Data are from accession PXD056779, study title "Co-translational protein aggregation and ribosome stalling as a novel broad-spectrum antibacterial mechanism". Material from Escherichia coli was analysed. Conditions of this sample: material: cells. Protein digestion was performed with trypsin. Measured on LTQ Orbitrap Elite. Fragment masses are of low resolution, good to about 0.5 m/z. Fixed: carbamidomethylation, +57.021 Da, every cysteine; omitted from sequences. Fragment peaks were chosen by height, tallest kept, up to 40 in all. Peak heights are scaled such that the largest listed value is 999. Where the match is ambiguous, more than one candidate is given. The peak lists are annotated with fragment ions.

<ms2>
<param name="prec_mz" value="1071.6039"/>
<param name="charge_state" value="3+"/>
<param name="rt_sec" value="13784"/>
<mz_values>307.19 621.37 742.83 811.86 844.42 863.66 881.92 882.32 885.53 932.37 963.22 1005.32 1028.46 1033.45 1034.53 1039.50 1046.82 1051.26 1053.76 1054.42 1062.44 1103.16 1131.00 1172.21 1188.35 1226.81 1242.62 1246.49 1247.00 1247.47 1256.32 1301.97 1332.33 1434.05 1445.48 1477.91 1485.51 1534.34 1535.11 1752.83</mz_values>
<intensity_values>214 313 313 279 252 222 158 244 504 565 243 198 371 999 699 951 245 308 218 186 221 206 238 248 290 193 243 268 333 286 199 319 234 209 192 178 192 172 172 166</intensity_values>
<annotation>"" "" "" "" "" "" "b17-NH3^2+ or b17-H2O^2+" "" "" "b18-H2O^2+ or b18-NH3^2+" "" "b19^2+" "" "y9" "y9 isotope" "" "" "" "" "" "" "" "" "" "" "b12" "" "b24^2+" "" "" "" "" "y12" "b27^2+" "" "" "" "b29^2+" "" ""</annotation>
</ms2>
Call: DSILEAIDAGIKLIITITEGIPTLDM(+15.99)LTVK 90%
Modified residues: oxidation on M26; Chemical formula: C144H250N32O47S; Monoisotopic mass: 3211.7877 Da; Mass error: +0.7 ppm; Intensity explained: 31%; Protein: Succinate--CoA ligase [ADP-forming] subunit alpha (sucD, P0AGF1); Residues: 80-109; Organism: Escherichia coli; Measured neutral mass: 3211.790 Da